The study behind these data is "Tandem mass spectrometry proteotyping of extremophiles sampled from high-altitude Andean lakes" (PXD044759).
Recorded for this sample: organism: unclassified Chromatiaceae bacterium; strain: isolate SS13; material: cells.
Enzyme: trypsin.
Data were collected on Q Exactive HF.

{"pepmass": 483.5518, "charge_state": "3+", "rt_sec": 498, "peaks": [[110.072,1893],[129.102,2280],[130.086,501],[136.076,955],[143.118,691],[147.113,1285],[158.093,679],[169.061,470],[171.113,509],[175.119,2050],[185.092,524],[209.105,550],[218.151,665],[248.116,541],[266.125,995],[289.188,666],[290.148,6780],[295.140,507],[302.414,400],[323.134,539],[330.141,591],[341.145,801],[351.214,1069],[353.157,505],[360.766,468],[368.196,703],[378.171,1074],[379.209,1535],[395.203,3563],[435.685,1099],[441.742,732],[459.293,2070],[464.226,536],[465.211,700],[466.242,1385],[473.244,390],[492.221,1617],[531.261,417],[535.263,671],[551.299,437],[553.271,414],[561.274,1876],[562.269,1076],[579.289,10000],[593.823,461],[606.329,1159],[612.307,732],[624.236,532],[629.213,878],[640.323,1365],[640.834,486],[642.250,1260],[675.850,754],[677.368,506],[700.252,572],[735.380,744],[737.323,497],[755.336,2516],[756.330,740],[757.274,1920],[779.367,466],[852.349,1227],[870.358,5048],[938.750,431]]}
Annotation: 175.119 y1 +R, 395.203 y3 +GY, 579.289 y5 +PS, 290.148 y5++, 171.113 b2 +LG, 379.209 b4 +AH, 466.242 b5 +S, 553.271 b6 +S, 755.336 b8 +SD, 378.171 b8++, 870.358 b9 +D, 435.685 b9++, 158.093 y1-NH3, 464.226 y4-H2O, 465.211 y4-NH3, 561.274 y5-H2O, 562.269 y5-NH3, 535.263 b6-H2O, 737.323 b8-H2O, 852.349 b9-H2O, 143.118 a2, 351.214 a4, 185.092 int PS, 209.105 int AH, 266.125 int GAH, 353.157 int GAHS, 110.072 immonium H, 136.076 immonium Y
Match: LGAHSSSDDPSGYR [high, 99%]
Modifications: none
Share of listed intensity explained: 63%
Order not shown by the fragments: L1-G2, A3-H4, S7-D8, P10-S11, G12-Y13